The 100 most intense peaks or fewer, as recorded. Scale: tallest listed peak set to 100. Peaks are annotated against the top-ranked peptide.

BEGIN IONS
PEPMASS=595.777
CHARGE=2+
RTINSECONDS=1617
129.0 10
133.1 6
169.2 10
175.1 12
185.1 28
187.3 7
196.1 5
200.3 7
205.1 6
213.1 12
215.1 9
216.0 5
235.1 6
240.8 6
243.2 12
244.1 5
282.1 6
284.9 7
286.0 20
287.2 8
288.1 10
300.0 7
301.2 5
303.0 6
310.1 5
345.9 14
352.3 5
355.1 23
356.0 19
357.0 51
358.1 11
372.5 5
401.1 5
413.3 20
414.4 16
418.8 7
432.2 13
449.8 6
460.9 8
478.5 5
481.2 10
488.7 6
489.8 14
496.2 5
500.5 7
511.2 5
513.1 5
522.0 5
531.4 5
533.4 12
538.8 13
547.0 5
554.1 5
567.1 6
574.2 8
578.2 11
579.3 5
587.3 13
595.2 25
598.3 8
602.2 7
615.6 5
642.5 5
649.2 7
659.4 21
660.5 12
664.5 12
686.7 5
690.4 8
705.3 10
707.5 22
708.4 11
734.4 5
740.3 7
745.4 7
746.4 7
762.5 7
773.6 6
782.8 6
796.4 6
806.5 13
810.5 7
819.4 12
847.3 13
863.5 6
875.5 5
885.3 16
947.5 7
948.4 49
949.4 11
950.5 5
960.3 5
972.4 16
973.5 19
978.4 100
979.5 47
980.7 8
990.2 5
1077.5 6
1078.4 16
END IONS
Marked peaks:
* 175.1 = y1
* 432.2 = y3
* 531.4 = y4
* 602.2 = y5
* 659.4 = y6
* 819.4 = y7
* 948.4 = y8
* 1077.5 = y9
* 243.2 = b2
* 215.1 = a2
* 660.5 = y6+i
* 949.4 = y8+i
Hits:
1. IEEC(+57.02)GAVEQR | 0.99
Mods: carbamidomethylation on C4
Monoisotopic mass: 1189.5397 Da
Bond coverage: 8 of 9
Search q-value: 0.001
Neutral mass: 1189.539 Da

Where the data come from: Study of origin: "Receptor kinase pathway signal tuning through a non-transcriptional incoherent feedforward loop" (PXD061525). Derived from Arabidopsis thaliana. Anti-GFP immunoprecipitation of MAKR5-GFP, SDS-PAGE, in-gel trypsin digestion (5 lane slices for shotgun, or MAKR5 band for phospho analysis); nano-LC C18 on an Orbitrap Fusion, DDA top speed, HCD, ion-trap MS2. Recorded for this sample: treatment: CLE45 peptide; material: roots; dose: 20 nM; time: 3 h treatment; extract: anti-GFP immunoprecipitate, gel lane 15-250 kDa. For digestion, trypsin was used. Acquisition was done on Orbitrap Fusion. Fragments were measured at unit resolution, so match them within 0.5 m/z.